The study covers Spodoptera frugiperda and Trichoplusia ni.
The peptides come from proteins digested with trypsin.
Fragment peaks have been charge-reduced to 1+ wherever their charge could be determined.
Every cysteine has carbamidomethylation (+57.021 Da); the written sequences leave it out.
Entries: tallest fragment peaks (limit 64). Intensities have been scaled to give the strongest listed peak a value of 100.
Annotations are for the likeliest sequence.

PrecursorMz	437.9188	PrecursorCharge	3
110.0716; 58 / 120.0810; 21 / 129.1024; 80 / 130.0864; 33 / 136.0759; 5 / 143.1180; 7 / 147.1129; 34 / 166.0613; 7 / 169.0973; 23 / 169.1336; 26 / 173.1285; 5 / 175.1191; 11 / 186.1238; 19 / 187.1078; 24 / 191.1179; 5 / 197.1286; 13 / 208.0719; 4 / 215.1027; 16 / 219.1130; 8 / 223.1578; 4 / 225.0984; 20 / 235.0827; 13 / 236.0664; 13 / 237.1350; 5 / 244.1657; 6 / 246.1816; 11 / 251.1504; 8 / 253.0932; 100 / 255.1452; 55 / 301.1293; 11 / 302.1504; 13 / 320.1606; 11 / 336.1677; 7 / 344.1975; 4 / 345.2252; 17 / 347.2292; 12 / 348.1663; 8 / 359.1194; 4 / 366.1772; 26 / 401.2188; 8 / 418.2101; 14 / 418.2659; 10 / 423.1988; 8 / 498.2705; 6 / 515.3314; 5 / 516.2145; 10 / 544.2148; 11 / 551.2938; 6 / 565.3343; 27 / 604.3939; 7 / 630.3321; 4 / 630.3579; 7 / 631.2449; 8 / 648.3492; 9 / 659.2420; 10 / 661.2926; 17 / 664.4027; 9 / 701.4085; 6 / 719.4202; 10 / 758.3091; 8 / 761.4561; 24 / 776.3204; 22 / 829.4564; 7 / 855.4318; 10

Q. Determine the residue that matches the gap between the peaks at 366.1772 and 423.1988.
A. That is a gap of 57.0216, so it matches glycine (G) (residue mass 57.0215).

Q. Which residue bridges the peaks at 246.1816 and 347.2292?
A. The observed gap, 101.0476, agrees with the residue mass of threonine (T), 101.0477.

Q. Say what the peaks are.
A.
mz,ion
253.09,b2
129.10,y1-H2O
110.07,Imm-H
147.11,y1
130.09,y1-NH3
565.33,y5
169.13,int. PV-CO
366.18,b3
761.46,y7
120.08,Imm-F
225.10,a2
186.12,int. GK
235.08,b2-H2O
197.13,int. PV
302.15,int. FAT-H2O
347.23,y3
320.16,int. FAT
246.18,y2
418.27,y4
664.40,y6
648.35,b6
251.15,int. HL
219.11,int. FA
348.17,b3-H2O
423.20,b4
551.29,b5
191.12,int. FA-CO
630.33,b6-H2O
344.20,int. PVF

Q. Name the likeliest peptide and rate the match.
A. DHLGKPVFATVK (near certain)

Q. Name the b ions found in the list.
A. b2, b3, b4, b5 and b6.